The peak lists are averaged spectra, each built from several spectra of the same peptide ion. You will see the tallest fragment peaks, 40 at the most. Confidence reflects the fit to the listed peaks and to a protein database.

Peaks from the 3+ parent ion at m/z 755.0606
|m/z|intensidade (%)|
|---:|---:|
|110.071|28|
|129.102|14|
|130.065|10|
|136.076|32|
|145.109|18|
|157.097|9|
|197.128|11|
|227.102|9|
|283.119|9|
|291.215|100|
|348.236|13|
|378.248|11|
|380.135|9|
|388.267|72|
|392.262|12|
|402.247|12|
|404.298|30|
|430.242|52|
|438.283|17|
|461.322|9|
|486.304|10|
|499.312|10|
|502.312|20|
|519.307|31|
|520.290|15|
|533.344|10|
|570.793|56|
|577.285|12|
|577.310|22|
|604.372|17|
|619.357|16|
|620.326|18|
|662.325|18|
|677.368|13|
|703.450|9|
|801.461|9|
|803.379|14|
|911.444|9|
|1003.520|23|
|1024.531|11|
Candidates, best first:
#1 [iTRAQ4plex]-GLDFPSIEHVINYDMPK[iTRAQ4plex] 99%
Modified residues: an iTRAQ 4-plex tag on the N-terminus and an iTRAQ 4-plex tag on K17; Formula: C98[13C]6H159N23[15N]2O29S; Backbone bonds with an ion: 9 of 16
Assignments:
110.071 → imm(H)
136.076 → imm(Y)
145.109 → intact tag
291.215 → y1
388.267 → y2
402.247 → a3
430.242 → b3
519.307 → y3
570.793 → b9^2+
577.310 → b4
620.326 → b10^2+
911.444 → y6
1003.520 → b8
1024.531 → y7

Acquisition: The sample was prepared from Plasmodium falciparum. Fragmented using HCD.